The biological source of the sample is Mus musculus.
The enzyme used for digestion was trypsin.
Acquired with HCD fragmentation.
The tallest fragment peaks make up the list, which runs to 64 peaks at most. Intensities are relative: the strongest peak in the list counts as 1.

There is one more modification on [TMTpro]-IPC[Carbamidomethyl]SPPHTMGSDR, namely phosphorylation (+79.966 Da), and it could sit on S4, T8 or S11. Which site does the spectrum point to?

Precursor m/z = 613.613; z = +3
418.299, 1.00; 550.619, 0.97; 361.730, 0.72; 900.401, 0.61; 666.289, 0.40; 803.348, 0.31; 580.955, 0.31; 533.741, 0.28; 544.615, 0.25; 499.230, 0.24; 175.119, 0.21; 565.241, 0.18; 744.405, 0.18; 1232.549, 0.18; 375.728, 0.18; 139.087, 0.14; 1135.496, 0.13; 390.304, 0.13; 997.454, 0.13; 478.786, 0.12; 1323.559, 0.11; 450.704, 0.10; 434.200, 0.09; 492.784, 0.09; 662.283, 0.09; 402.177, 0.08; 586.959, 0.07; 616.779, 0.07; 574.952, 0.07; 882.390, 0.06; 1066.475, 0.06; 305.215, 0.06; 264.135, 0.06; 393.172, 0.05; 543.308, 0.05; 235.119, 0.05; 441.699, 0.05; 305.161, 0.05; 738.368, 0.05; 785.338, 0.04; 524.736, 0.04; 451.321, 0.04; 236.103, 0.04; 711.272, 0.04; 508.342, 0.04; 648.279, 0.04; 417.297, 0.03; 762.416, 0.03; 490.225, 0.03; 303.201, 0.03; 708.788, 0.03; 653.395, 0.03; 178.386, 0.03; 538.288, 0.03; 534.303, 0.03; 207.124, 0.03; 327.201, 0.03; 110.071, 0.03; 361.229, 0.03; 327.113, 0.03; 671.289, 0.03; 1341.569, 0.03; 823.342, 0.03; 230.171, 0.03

There is a fit between y6 at 666.289, y7 at 803.348 and y8 at 900.401 and S4, and none between y6 at 666.289, y7 at 803.348 and y8 at 900.401 and T8. Fits S4, not S11: y6 at 666.289, y7 at 803.348 and y8 at 900.401. The modification resides on S4; written in full, [TMTpro]-IPC[Carbamidomethyl]S[Phospho]PPHTMGSDR.

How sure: very strong, 99%
Peak labels:
immonium H	110.071
y1	175.119
internal PH-CO	207.124
internal PH	235.119
tag ion	305.215
a1	390.304
y7-H2O++	393.172
y7++	402.177
b1	418.299
y4	434.200
y8-H2O++	441.699
y8++	450.704
y9-H2O++	490.225
y9++	499.230
y10-H3PO4++	533.741
b7-H3PO4++	538.288
y5	565.241
parent-H3PO4+++	580.955
y6-H2O	648.279
y12-H3PO4++	662.283
y6	666.289
y12++	711.272
b4-H3PO4	744.405
y7-H2O	785.338
y7	803.348
y8-H2O	882.390
y8	900.401
y9	997.454
y10-H3PO4	1066.475
y12-H3PO4	1323.559